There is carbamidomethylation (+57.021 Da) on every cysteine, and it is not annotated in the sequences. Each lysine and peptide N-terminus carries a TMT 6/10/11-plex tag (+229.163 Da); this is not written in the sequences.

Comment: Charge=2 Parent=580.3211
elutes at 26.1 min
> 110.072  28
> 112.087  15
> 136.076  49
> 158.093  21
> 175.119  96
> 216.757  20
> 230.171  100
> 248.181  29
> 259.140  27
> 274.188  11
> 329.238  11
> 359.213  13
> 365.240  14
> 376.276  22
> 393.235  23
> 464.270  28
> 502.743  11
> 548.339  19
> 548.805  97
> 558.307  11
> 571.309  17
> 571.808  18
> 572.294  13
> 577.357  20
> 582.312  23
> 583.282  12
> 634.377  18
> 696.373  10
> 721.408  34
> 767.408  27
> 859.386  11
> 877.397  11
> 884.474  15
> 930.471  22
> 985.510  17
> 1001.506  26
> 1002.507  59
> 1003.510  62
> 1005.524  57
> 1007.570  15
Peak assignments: 175.119 is y(1)+ +R, 583.282 is y(5)+, 696.373 is y(6)+ +I, 767.408 is y(7)+ +A, 393.235 is b(1)+ +Y, 464.270 is b(2)+ +A, 577.357 is b(3)+ +I, 634.377 is b(4)+ +G, 721.408 is b(5)+ +S, 884.474 is b(6)+ +Y, 985.510 is b(7)+ +T, 158.093 is y(1)-NH3+, 259.140 is y(2)-NH3+, 365.240 is a(1)+, 571.309 is precursor-H2O++, 571.808 is precursor-NH3++, 112.087 is Imm-R-NH3, 136.076 is Imm-Y, 230.171 is intact tag
Suggested sequence: YAIGSYTR (very high, 99%)
Formula: C50[13C]4H83N12[15N]O15 | Calculated mass: 1158.6236 Da | Share of listed intensity explained: 50% | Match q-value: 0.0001 | From protein: Acetyl-CoA acetyltransferase, mitochondrial (Acat1, P17764) | Residues the ladder does not order: none

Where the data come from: Sample species: Rattus norvegicus. Experimental condition: material: adenohypophysis; multiplexed conditions: negative control and GnRH (gonadorelin) treated. enzyme=trypsin. The instrument in this experiment was Q Exactive HF; ions were fragmented by HCD.